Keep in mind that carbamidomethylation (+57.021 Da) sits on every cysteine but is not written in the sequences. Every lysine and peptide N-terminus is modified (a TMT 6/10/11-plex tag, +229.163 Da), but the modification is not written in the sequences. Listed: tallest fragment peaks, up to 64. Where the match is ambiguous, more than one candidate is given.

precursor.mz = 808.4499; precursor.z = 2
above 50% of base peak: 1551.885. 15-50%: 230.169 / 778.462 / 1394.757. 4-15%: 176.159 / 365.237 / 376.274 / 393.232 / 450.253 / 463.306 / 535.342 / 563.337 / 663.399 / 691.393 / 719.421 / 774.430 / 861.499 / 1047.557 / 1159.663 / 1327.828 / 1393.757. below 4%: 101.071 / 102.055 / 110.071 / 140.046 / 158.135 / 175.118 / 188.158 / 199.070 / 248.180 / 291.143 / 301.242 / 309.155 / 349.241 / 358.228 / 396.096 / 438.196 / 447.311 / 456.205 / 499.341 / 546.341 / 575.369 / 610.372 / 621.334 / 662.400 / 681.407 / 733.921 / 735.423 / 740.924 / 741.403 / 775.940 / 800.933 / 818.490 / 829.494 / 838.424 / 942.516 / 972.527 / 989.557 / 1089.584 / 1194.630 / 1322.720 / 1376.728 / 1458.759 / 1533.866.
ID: YGLQM[+15.9949]PAFSK
Assignment confidence: confident
Mods: oxidation on M5
Formula: C69[13C]8H120N14[15N]2O19S
Mass error: +0.4 ppm
Bonds covered: 9 of 9
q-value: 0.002
Protein: Calponin-homology (CH) domain-containing protein (NEMVEDRAFT_v1g136666, A7SXE6)
Residues whose order the peaks leave open: none
Marked peaks:
- 376.274: y1
- 463.306: y2
- 610.372: y3
- 681.407: y4
- 778.462: y5
- 393.232: b1
- 450.253: b2
- 563.337: b3
- 691.393: b4
- 838.424: b5
- 663.399: y4-H2O
- 861.499: y6-CH4SO
- 989.557: y7-CH4SO
- 1159.663: y9-CH4SO
- 774.430: b5-CH4SO
- 942.516: b7-CH4SO
- 1089.584: b8-CH4SO
- 365.237: a1
- 535.342: a3
- 101.071: imm(Q)
- 230.169: cleaved tag

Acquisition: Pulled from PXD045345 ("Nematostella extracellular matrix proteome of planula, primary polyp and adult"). Sample origin: Nematostella vectensis. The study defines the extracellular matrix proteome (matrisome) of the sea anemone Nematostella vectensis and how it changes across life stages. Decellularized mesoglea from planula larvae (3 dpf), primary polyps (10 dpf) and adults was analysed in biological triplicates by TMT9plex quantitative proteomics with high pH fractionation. Sample conditions: material: decellularized mesoglea (extracellular matrix). Cleaved with trypsin. Mass spectrometer used: Q Exactive.